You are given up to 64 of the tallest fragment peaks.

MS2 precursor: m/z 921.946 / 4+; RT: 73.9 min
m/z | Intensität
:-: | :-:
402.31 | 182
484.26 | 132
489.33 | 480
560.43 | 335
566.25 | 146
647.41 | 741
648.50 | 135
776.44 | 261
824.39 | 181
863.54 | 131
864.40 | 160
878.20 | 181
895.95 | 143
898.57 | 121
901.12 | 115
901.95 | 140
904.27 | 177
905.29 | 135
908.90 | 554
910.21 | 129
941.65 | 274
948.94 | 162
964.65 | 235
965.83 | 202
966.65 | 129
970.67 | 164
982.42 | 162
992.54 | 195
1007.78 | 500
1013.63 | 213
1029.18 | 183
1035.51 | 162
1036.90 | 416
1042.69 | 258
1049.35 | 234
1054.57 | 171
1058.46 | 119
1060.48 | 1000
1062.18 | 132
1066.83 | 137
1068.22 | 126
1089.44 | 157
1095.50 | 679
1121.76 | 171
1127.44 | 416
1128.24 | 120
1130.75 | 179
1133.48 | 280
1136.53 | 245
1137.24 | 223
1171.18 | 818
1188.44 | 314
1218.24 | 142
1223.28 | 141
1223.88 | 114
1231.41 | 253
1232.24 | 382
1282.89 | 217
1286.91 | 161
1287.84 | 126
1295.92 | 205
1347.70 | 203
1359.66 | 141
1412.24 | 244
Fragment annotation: 402.31 y3 | 484.26 b4 | 489.33 y4 | 560.43 y5 | 647.41 y6 | 648.50 y6 M+1 | 776.44 y7 | 824.39 b7 | 863.54 y8 | 864.40 y22 3+ | 992.54 y9 | 1058.46 b19 2+ | 1068.22 y28 3+ | 1130.75 y19 2+ | 1136.53 b20 2+ | 1188.44 y20 2+ | 1218.24 b21 2+ | 1282.89 b22 2+ | 1295.92 y22 2+
Assignment: QNLQVQLSALQSDYDNLNARYEEESESASNLR
Est. probability: 99%
Formula: C153H242N46O60; Calculated mass: 3683.7299 Da; Explained intensity: 29%; Bonds covered: 16 of 31; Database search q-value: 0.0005; Protein match: Paramyosin (CGI_10001653, K1QTC1); Position in protein: 306-337; Organism: Magallana gigas; Observed mass: 3683.755 Da; Order taken from the database: Q1-Q4, V5-L7, S8-L10, Q11-S12, Y14-A19, N30-R32

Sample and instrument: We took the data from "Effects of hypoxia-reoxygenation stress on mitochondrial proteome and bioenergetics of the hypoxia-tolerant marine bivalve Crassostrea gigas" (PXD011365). The sample was taken from Magallana gigas. The sample: material: gill mitochondria. enzyme=trypsin. Fragmented by CID. Fragment tolerance: 0.5 m/z.